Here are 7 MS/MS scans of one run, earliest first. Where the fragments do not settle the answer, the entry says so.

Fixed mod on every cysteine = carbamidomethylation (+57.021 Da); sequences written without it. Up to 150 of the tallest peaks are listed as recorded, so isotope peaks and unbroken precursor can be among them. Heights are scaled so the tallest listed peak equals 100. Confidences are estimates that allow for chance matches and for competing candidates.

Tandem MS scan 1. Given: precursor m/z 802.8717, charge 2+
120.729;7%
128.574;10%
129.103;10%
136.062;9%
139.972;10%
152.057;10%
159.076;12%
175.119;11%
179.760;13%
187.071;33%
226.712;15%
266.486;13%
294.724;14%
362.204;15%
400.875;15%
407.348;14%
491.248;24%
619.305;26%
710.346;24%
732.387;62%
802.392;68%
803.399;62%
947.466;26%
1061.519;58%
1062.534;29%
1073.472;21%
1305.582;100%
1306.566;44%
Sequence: DALN[Deamidated]ENSQLQESQK
Assignment confidence: 0.98
Calculated monoisotopic mass: 1603.7326 Da; Source protein: Melanoma inhibitory activity protein 2 (MIA2, Q96PC5); Residues: 818-831; Residues whose order the peaks leave open: D1-A2, N4-E5, S7-Q8, S12-K14
Fragment matches: 129.10: y(1)-H2O, 159.08: a(2), 187.07: b(2), 362.20: y(3), 491.25: y(4), 619.31: y(5), 732.39: y(6), 947.47: y(8), 1061.52: y(9), 1305.58: y(11)

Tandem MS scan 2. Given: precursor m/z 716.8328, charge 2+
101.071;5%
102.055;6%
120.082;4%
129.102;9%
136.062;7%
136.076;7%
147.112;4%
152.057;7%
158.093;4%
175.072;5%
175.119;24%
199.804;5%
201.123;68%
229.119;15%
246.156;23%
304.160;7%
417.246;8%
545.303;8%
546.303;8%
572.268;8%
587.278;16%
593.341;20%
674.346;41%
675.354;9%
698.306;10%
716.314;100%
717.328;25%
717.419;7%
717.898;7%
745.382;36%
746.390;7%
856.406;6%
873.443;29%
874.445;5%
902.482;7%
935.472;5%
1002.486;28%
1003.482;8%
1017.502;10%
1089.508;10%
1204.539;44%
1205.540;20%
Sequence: DLN[Deamidated]SEQAEQLER
Assignment confidence: 0.99
Calculated monoisotopic mass: 1431.6478 Da; Source protein: Protein FAM98B (FAM98B, Q52LJ0); Residues: 198-209; Residues whose order the peaks leave open: D1-L2
Fragment matches: 101.07: Q immonium, 102.06: E immonium, 158.09: y(1)-NH3, 175.12: y(1), 201.12: a(2), 229.12: b(2), 304.16: y(2), 417.25: y(3), 545.30: y(4), 674.35: y(5), 675.35: y(5) 13C, 745.38: y(6), 746.39: y(6) 13C, 856.41: y(7)-NH3, 873.44: y(7), 874.45: y(7) 13C, 1002.49: y(8), 1003.48: y(8) 13C, 1089.51: y(9), 1204.54: y(10), 1205.54: y(10) 13C

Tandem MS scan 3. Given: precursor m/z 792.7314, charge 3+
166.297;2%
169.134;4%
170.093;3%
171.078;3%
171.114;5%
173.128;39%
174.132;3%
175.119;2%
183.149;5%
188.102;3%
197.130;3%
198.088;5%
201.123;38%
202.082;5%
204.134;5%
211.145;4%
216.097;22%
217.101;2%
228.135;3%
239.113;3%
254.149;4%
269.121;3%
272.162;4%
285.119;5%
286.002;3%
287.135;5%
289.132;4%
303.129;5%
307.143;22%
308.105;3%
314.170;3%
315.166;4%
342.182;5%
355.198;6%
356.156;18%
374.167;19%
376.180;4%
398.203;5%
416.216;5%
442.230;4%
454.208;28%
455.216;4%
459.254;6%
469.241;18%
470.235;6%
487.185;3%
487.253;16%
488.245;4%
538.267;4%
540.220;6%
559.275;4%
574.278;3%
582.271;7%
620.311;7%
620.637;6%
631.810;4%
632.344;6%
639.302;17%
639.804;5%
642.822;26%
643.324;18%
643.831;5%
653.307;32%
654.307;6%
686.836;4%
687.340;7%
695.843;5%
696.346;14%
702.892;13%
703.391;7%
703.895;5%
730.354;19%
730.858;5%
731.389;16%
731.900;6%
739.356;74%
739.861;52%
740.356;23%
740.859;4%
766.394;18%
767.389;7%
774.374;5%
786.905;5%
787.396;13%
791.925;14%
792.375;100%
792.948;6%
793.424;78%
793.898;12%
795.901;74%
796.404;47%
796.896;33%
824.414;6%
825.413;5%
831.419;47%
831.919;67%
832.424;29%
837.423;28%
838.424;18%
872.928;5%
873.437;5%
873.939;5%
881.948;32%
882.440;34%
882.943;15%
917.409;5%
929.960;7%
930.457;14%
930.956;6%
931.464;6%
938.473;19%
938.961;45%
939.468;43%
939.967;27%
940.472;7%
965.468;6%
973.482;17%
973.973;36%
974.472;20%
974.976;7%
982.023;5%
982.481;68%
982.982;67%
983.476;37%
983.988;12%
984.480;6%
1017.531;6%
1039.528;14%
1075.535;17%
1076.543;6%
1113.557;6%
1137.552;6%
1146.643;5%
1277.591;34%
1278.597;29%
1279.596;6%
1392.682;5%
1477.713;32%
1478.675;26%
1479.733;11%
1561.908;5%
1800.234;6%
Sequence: EK[Acetyl]ISNTAISISDHTALAQFCK
Assignment confidence: 0.85
Alternative assignments: [Acetyl]-EKISNTAISISDHTALAQFCK (confidence 0.15)
Positional isomers that this scan does not fully resolve.
Calculated monoisotopic mass: 2375.1791 Da; Source protein: Trifunctional purine biosynthetic protein adenosine-3 (GART, P22102); Residues: 43-63; Residues whose order the peaks leave open: E1-I3, S11-D12, C20-K21
Fragment matches under the best match: 173.13: internal IS-CO, 174.13: internal IS-CO 13C, 188.10: internal NT-CO, 198.09: internal NT-H2O, 201.12: internal IS, 202.08: internal SN, 216.10: internal NT, 217.10: internal NT 13C, 239.11: internal HT, 272.16: a(2), 285.12: internal SNT-H2O, 287.14: internal NTA, 289.13: y(2)-H2O, 303.13: internal SNT, 307.14: y(2), 308.11: internal FC, 315.17: internal ISN, 374.17: internal SNTA, 416.22: internal ISNT, 454.21: y(3), 455.22: y(3) 13C, 538.27: y(9)^2, 582.27: y(4), 639.30: y(11)^2, 639.80: y(11)^2 13C, 642.82: b(12)-NH3^2, 643.32: b(12)-NH3^2 13C, 643.83: b(12)-NH3^2 13C2, 653.31: y(5), 654.31: y(5) 13C, 686.84: y(12)-H2O^2, 687.34: y(12)-NH3^2, 695.84: y(12)^2, 730.35: y(13)-H2O^2, 730.86: y(13)-H2O^2 13C, 739.36: y(13)^2, 739.86: y(13)^2 13C, 766.39: y(6), 786.91: y(14)-H2O^2, 787.40: y(14)-NH3^2, 795.90: y(14)^2, 796.40: y(14)^2 13C, 831.42: y(15)^2, 831.92: y(15)^2 13C, 832.42: y(15)^2 13C2, 837.42: y(7), 838.42: y(7) 13C, 872.93: y(16)-H2O^2, 873.44: y(16)-H2O^2 13C, 873.94: y(16)-H2O^2 13C2, 881.95: y(16)^2, 929.96: y(17)-H2O^2, 930.46: y(17)-NH3^2, 930.96: y(17)-NH3^2 13C, 931.46: y(17)-NH3^2 13C2, 938.47: y(8), 938.96: y(17)^2, 939.47: y(17)^2 13C, 939.97: y(17)^2 13C2, 940.47: y(17)^2 13C3, 973.48: y(18)-H2O^2, 973.97: y(18)-NH3^2, 974.47: y(18)-NH3^2 13C, 974.98: y(18)-NH3^2 13C2, 982.48: y(18)^2, 982.98: y(18)^2 13C, 983.48: y(18)^2 13C2, 1075.54: y(9), 1076.54: y(9) 13C, 1277.59: y(11), 1278.60: y(11) 13C, 1279.60: y(11) 13C2, 1477.71: y(13)

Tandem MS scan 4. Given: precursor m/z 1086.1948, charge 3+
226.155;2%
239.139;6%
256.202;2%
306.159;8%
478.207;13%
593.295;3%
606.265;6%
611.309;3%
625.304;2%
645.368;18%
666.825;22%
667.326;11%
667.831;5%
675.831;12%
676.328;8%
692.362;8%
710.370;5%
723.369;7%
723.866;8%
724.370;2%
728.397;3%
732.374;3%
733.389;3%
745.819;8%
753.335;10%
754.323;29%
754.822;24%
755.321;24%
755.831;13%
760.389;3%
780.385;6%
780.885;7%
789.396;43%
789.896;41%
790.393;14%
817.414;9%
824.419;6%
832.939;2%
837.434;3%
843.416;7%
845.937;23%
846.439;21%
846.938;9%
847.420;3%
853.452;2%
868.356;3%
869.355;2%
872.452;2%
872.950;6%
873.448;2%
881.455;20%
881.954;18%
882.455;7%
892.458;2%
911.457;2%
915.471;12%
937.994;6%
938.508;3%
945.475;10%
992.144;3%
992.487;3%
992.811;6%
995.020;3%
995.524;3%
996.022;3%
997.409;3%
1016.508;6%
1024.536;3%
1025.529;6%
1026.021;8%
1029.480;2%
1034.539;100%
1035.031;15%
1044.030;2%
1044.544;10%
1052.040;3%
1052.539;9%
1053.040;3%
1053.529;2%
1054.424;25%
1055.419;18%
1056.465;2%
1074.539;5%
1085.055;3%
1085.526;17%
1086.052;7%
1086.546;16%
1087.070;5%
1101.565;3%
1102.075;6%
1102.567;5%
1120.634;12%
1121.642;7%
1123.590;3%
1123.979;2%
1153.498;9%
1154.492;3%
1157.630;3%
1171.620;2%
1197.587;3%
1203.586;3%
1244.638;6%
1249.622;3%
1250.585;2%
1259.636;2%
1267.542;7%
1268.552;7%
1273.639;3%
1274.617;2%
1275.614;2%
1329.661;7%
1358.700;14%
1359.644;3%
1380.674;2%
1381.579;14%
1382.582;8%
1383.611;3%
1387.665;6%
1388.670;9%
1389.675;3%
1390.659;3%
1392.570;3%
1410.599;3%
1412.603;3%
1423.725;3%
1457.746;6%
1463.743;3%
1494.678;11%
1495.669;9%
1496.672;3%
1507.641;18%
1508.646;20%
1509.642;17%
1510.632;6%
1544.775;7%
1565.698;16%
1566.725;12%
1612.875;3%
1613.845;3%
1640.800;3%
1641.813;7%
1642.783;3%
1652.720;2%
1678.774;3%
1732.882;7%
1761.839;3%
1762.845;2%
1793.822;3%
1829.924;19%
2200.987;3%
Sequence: SLRPHHDASTFTINIALNNVGEDFQGGGCK at M+1
Assignment confidence: 0.90
Calculated monoisotopic mass: 3254.5527 Da; Source protein: Procollagen-lysine,2-oxoglutarate 5-dioxygenase 2 (PLOD2, O00469); Residues: 662-691; Residues whose order the peaks leave open: S1-H6, A8-F11, G26-K30
Fragment matches: 478.21: y(5), 606.27: y(6), 625.30: b(11)^2, 666.83: b(12)-H2O^2, 667.33: b(12)-H2O^2 13C, 667.83: b(12)-H2O^2 13C2, 675.83: b(12)^2, 676.33: b(12)^2 13C, 723.37: b(13)-H2O^2, 723.87: b(13)-NH3^2, 724.37: b(13)-NH3^2 13C, 728.40: b(6), 732.37: b(13)^2, 753.34: y(7), 780.39: b(14)-H2O^2, 780.89: b(14)-NH3^2, 789.40: b(14)^2, 789.90: b(14)^2 13C, 790.39: b(14)^2 13C2, 837.43: b(15)-NH3^2, 843.42: b(7), 845.94: b(15)^2, 846.44: b(15)^2 13C, 846.94: b(15)^2 13C2, 868.36: y(8), 869.36: y(8) 13C, 872.45: b(16)-H2O^2, 872.95: b(16)-NH3^2, 873.45: b(16)-NH3^2 13C, 881.46: b(16)^2, 881.95: b(16)^2 13C, 882.46: b(16)^2 13C2, 937.99: b(17)^2, 995.02: b(18)^2, 995.52: b(18)^2 13C, 996.02: b(18)^2 13C2, 997.41: y(9), 1052.04: b(19)^2, 1052.54: b(19)^2 13C, 1053.04: b(19)^2 13C2, 1054.42: y(10), 1055.42: y(10) 13C, 1101.57: b(20)^2, 1102.08: b(20)^2 13C, 1153.50: y(11), 1154.49: y(11) 13C, 1249.62: b(11), 1267.54: y(12), 1268.55: y(12) 13C, 1380.67: b(25)-H2O^2, 1381.58: y(13), 1382.58: y(13) 13C, 1463.74: b(13), 1494.68: y(14), 1495.67: y(14) 13C, 1496.67: y(14) 13C2, 1565.70: y(15), 1678.77: y(16)

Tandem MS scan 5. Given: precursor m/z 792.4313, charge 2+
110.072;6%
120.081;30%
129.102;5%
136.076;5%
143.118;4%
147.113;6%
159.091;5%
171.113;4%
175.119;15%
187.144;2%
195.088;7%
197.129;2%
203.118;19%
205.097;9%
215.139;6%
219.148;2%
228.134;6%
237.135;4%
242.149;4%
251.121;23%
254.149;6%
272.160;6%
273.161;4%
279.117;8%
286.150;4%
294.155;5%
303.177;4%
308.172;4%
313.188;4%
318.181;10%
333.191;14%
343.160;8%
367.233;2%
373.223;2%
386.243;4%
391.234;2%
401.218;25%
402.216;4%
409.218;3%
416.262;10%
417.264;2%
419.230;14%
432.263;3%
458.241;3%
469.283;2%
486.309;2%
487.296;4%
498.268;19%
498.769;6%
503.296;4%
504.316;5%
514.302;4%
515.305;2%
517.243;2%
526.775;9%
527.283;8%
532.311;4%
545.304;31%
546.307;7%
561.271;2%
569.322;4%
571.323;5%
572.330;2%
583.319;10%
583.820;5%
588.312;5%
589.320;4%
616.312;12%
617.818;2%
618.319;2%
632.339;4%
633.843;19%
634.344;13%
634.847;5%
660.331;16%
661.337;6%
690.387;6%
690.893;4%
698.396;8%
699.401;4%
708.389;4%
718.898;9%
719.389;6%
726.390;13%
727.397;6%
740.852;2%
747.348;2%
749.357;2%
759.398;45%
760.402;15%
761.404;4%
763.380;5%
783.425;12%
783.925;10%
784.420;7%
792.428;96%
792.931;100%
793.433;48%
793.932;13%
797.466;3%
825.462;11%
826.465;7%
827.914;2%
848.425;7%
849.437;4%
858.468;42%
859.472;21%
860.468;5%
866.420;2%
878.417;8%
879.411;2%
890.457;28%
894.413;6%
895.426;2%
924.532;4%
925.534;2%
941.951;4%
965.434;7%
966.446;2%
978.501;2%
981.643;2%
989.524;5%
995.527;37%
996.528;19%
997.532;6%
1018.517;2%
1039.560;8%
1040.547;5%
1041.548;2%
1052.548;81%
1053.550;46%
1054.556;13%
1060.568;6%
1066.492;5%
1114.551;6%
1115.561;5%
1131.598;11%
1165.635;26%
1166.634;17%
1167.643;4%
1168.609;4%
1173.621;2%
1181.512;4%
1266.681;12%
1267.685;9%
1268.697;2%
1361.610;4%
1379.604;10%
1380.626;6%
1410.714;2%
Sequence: FGLTLGHVVDEIQR
Assignment confidence: 0.99
Calculated monoisotopic mass: 1582.8467 Da; Source protein: Peroxisomal bifunctional enzyme (EHHADH, Q08426); Residues: 72-85; Residues whose order the peaks leave open: none
Fragment matches: 110.07: H immonium, 120.08: F immonium, 143.12: internal GL-CO, 171.11: internal GL, 175.12: y(1), 187.14: internal LT-CO, 195.09: internal GH, 197.13: internal LT-H2O, 205.10: b(2), 215.14: internal LT, 237.14: internal HV, 242.15: internal IQ, 254.15: internal GLT-H2O, 272.16: internal GLT, 286.15: y(2)-NH3, 294.16: internal GHV, 303.18: y(2), 308.17: internal LGH, 318.18: b(3), 391.23: a(4), 401.22: b(4)-H2O, 409.22: internal TLGH, 416.26: y(3), 417.26: y(3) 13C, 419.23: b(4), 498.27: y(8)^2, 498.77: y(8)^2 13C, 504.32: a(5), 514.30: b(5)-H2O, 515.31: b(5)-H2O 13C, 526.78: y(9)^2, 532.31: b(5), 545.30: y(4), 546.31: y(4) 13C, 571.32: b(6)-H2O, 572.33: b(6)-H2O 13C, 583.32: y(10)^2, 583.82: y(10)^2 13C, 632.34: b(12)-H2O^2, 633.84: y(11)^2, 634.34: y(11)^2 13C, 634.85: y(11)^2 13C2, 660.33: y(5), 661.34: y(5) 13C, 690.39: y(12)^2, 690.89: y(12)^2 13C, 698.40: a(7), 699.40: a(7) 13C, 708.39: b(7)-H2O, 718.90: y(13)^2, 726.39: b(7), 727.40: b(7) 13C, 759.40: y(6), 760.40: y(6) 13C, 761.40: y(6) 13C2, 783.43: prec-H2O^2, 783.93: prec-H2O^2 13C, 784.42: prec-H2O^2 13C2, 792.43: prec^2, 792.93: prec^2 13C, 793.43: prec^2 13C2, 793.93: prec^2 13C3, 797.47: a(8), 825.46: b(8), 826.47: b(8) 13C, 858.47: y(7), 859.47: y(7) 13C, 860.47: y(7) 13C2, 924.53: b(9), 925.53: b(9) 13C, 978.50: y(8)-NH3, 995.53: y(8), 996.53: y(8) 13C, 997.53: y(8) 13C2, 1039.56: b(10), 1052.55: y(9), 1053.55: y(9) 13C, 1054.56: y(9) 13C2, 1165.64: y(10), 1166.63: y(10) 13C, 1167.64: y(10) 13C2, 1168.61: b(11), 1266.68: y(11), 1267.69: y(11) 13C, 1268.70: y(11) 13C2

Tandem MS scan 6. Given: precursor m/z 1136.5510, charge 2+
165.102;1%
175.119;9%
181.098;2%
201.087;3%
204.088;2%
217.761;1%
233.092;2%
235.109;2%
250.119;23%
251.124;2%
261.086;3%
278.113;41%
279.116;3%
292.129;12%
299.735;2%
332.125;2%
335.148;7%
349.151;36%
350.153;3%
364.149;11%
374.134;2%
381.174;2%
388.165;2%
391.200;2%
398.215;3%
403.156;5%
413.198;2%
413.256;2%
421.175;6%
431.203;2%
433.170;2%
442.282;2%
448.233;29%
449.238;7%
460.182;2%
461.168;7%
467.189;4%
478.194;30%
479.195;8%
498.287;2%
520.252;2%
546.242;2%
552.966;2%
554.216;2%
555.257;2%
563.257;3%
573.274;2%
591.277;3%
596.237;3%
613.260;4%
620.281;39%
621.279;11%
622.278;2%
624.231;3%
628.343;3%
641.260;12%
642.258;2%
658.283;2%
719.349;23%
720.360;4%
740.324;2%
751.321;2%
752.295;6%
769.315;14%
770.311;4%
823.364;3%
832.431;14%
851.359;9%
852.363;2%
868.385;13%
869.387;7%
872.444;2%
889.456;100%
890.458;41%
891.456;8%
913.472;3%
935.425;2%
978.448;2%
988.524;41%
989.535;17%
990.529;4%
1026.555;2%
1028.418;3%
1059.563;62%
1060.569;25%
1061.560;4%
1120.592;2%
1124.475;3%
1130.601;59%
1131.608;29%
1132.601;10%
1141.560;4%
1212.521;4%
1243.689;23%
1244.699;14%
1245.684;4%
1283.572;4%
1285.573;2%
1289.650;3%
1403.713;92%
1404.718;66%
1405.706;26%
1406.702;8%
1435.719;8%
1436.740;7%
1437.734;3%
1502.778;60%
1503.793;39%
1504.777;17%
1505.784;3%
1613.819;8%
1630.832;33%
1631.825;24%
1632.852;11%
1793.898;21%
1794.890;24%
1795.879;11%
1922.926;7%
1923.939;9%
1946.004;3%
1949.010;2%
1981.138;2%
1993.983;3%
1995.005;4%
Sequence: NYAEYQVCLAAVGLVGDLCR at M+1
Assignment confidence: 0.90
Calculated monoisotopic mass: 2270.0824 Da; Source protein: Importin subunit beta-1 (KPNB1, Q14974); Residues: 660-679; Residues whose order the peaks leave open: N1-Y2
Fragment matches: 175.12: y(1), 201.09: internal AE, 235.11: internal YA, 250.12: a(2), 251.12: a(2) 13C, 261.09: b(2)-NH3, 278.11: b(2), 279.12: b(2) 13C, 292.13: internal YQ, 332.13: b(3)-NH3, 335.15: y(2), 349.15: b(3), 350.15: b(3) 13C, 364.15: internal YAE, 388.17: internal QVC, 391.20: internal YQV, 421.18: internal EYQ, 431.20: y(3)-NH3, 448.23: y(3), 449.24: y(3) 13C, 460.18: b(4)-H2O, 461.17: b(4)-NH3, 478.19: b(4), 479.20: b(4) 13C, 546.24: y(4)-NH3, 563.26: y(4), 613.26: a(5), 620.28: y(5), 621.28: y(5) 13C, 622.28: y(5) 13C2, 624.23: b(5)-NH3, 641.26: b(5), 642.26: b(5) 13C, 719.35: y(6), 752.30: b(6)-NH3, 769.32: b(6), 832.43: y(7), 851.36: b(7)-NH3, 852.36: b(7)-NH3 13C, 868.39: b(7), 869.39: b(7) 13C, 889.46: y(8), 890.46: y(8) 13C, 891.46: y(8) 13C2, 988.52: y(9), 989.54: y(9) 13C, 990.53: y(9) 13C2, 1028.42: b(8), 1059.56: y(10), 1060.57: y(10) 13C, 1124.48: b(9)-NH3, 1130.60: y(11), 1131.61: y(11) 13C, 1132.60: y(11) 13C2, 1212.52: b(10), 1243.69: y(12), 1244.70: y(12) 13C, 1283.57: b(11), 1403.71: y(13), 1404.72: y(13) 13C, 1502.78: y(14), 1503.79: y(14) 13C, 1613.82: y(15)-NH3, 1630.83: y(15), 1631.83: y(15) 13C, 1793.90: y(16), 1794.89: y(16) 13C, 1795.88: y(16) 13C2, 1922.93: y(17), 1923.94: y(17) 13C, 1993.98: y(18)

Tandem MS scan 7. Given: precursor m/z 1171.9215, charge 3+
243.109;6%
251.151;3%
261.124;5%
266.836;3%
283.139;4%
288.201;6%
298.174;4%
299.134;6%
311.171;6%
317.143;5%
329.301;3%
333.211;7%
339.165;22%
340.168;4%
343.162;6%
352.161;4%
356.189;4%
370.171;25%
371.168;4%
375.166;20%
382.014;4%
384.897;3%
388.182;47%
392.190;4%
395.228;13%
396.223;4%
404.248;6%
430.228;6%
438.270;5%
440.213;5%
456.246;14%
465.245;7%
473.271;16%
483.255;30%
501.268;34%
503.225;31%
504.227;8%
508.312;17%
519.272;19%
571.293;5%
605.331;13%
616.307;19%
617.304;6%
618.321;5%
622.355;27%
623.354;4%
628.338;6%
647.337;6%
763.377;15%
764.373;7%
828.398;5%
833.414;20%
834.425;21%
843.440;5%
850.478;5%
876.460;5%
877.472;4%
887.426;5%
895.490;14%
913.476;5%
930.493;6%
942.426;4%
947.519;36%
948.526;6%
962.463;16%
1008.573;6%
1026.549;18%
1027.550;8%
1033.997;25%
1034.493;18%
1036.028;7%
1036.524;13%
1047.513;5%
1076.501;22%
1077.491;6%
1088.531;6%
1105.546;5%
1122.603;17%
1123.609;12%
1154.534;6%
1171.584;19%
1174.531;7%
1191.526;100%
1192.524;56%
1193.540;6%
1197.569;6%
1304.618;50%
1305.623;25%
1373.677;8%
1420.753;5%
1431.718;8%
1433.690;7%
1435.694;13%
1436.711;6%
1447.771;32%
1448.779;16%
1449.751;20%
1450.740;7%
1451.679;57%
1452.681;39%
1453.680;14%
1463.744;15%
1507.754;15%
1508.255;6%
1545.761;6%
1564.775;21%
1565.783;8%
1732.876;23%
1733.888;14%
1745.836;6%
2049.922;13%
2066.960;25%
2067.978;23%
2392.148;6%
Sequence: SSAAALPSPILNPDIPYNQLFIN[Deamidated]NEWQDAVSK
Assignment confidence: 0.75
Alternative assignments: SSAAALPSPILNPDIPYNQLFINN[Deamidated]EWQDAVSK (confidence 0.25)
Positional isomers that this scan does not fully resolve.
Source protein: Aldehyde dehydrogenase X, mitochondrial (ALDH1B1, P30837); Residues: 20-51
Fragment matches under the best match: 243.11: internal NQ, 261.12: internal PY, 298.17: internal LPS, 299.13: b(4)-H2O, 317.14: b(4), 333.21: y(3), 343.16: internal IN[Deamidated]N, 370.17: b(5)-H2O, 375.17: internal PYN, 388.18: b(5), 395.23: internal LPSP, 404.25: y(4), 438.27: internal PILN, 440.21: internal LNPD, 473.27: a(6), 483.26: b(6)-H2O, 501.27: b(6), 503.23: internal PYNQ, 504.23: internal PYNQ 13C, 508.31: internal PSPIL, 519.27: y(5), 616.31: internal PYNQL, 622.36: internal PSPILN, 623.35: internal PSPILN 13C, 647.34: y(6), 763.38: internal PYNQLF, 764.37: internal PYNQLF 13C, 833.41: y(7), 834.43: y(7) 13C, 895.49: b(10), 962.46: y(8), 1008.57: b(11), 1034.00: y(17)^2, 1034.49: y(17)^2 13C, 1076.50: y(9), 1122.60: b(12), 1123.61: b(12) 13C, 1191.53: y(10), 1192.52: y(10) 13C, 1304.62: y(11), 1305.62: y(11) 13C, 1433.69: y(12)-H2O, 1447.77: b(15), 1448.78: b(15) 13C, 1451.68: y(12), 1452.68: y(12) 13C, 1453.68: y(12) 13C2, 1564.78: y(13), 1565.78: y(13) 13C, 2049.92: y(17)-NH3, 2066.96: y(17), 2067.98: y(17) 13C, 2392.15: y(20)

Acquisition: Taxon: Homo sapiens. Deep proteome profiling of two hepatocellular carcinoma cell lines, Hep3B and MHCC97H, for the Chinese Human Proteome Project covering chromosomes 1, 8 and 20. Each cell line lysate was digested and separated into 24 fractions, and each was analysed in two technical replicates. The sample: run type: fraction series; strain: Hep3B; material: cells; health: hepatocellular carcinoma; method: Q Exactive, data-dependent LC-MS/MS; fraction: fraction 12. MS/MS fragmentation: HCD.